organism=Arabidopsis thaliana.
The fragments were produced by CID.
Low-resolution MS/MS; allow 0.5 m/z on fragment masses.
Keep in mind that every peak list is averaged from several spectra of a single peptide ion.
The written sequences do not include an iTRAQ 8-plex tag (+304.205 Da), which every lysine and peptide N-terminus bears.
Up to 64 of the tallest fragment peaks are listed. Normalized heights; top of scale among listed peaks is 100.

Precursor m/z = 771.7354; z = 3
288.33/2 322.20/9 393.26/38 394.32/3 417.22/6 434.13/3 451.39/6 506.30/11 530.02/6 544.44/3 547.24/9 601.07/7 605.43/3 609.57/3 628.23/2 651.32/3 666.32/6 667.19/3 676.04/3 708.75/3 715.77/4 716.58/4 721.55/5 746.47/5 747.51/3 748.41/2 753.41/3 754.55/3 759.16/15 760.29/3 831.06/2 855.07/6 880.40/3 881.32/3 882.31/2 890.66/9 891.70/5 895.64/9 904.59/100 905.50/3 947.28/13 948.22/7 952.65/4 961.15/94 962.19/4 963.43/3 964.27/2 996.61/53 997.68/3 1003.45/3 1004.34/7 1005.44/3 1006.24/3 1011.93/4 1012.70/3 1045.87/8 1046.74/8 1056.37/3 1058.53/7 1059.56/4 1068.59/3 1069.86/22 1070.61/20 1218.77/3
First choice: EIPSDIVYEDENVLAFR (90%)
Monoisotopic mass: 2312.1843 Da
Bond coverage: 6 of 16
Peak annotations: y2+ +FR 322.20, y3+ +A 393.26, y4+ +L 506.30, y5+ +V 605.43, b7+ 1058.53, b13++ 904.59, b14++ +L 961.15, b15++ +A 996.61, b16++ +F 1069.86, b13-H2O++ 895.64, b2+ or y9++ 547.24, y3+ M+1 394.32, b7+ M+1 1059.56